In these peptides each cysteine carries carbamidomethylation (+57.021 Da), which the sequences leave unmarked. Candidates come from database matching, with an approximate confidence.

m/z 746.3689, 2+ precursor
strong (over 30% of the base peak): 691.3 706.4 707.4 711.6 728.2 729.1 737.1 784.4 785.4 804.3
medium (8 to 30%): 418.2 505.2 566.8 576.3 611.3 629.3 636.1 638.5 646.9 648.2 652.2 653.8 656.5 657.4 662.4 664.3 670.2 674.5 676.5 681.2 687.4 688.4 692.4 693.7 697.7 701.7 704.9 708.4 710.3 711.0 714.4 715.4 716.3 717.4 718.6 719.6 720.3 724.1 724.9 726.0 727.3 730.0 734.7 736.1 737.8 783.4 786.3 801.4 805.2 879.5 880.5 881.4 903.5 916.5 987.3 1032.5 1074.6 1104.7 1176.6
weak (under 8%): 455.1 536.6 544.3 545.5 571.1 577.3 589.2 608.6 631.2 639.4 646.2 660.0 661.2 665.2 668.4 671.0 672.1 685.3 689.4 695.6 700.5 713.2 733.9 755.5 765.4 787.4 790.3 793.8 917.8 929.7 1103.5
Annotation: y3 418.2, y4 505.2, y5 576.3, b6 589.2, b7 688.4, b7+i 689.4, y6 691.3, y6+i 692.4, parent-H2O²⁺ 737.1, b8-H2O 783.4, b8 801.4, y7 804.3, y7+i 805.2, y8 903.5, b9 916.5, y9 1032.5, b11 1074.6, y10 1103.5
Peptide call: STSLAEVLDASNER - firm
Mods: none
Molecular formula: C60H102N18O26
Monoisotopic mass: 1490.7213 Da
Share of listed intensity explained: 20%
Bonds covered: 8 of 13
Observed mass: 1490.723 Da
Residues whose order the peaks leave open: S1-L4, N12-R14

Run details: The proteins had been digested by trypsin. Note that fragmentation was by CID. Fragment tolerance: 0.5 m/z.